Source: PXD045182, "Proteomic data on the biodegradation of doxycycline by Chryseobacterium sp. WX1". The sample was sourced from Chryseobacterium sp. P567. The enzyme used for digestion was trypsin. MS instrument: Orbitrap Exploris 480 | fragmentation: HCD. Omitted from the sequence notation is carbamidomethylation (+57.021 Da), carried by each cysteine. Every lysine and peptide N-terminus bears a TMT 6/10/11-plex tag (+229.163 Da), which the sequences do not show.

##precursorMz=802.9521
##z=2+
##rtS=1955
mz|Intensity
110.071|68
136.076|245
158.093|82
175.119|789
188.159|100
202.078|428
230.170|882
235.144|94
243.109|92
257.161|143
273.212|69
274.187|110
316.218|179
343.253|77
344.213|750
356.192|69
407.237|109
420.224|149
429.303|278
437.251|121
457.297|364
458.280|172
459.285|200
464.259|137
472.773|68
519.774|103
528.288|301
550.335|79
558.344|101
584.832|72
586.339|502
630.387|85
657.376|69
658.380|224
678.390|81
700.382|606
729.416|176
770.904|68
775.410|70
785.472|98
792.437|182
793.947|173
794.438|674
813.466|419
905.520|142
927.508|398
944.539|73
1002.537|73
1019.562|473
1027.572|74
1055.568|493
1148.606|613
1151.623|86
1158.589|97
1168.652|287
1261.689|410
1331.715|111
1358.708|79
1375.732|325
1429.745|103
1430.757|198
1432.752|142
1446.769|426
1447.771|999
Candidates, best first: {"NIENLNQLYVR": "very high, 99%"}
PTMs: only the fixed ones
Mass error: +0.7 ppm
Explained intensity: 67%
Bond coverage: 10 of 10
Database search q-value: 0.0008
Source protein: Efflux RND transporter permease subunit (EU348_22145, A0A411DTR5)
Protein positions: 782-792
Measured neutral mass: 1603.890 Da
Stretches of unproven order: none
Ion assignments: [(136.076, "imm. Y"), (158.093, "y1-NH3"), (175.119, "y1"), (230.170, "tag ion"), (243.109, "internal NQ"), (257.161, "y2-NH3"), (274.187, "y2"), (316.218, "a1"), (344.213, "b1"), (356.192, "internal LNQ"), (420.224, "y3-NH3"), (429.303, "a2"), (437.251, "y3"), (457.297, "b2"), (550.335, "y4"), (558.344, "a3"), (586.339, "b3"), (678.390, "y5"), (700.382, "b4"), (775.410, "y6-NH3"), (785.472, "a5"), (792.437, "y6"), (793.947, "parent-H2O++"), (794.438, "parent-NH3++"), (813.466, "b5"), (905.520, "y7"), (927.508, "b6"), (1002.537, "y8-NH3"), (1019.562, "y8"), (1027.572, "a7"), (1055.568, "b7"), (1148.606, "y9"), (1151.623, "b8-NH3"), (1168.652, "b8"), (1261.689, "y10"), (1331.715, "b9")]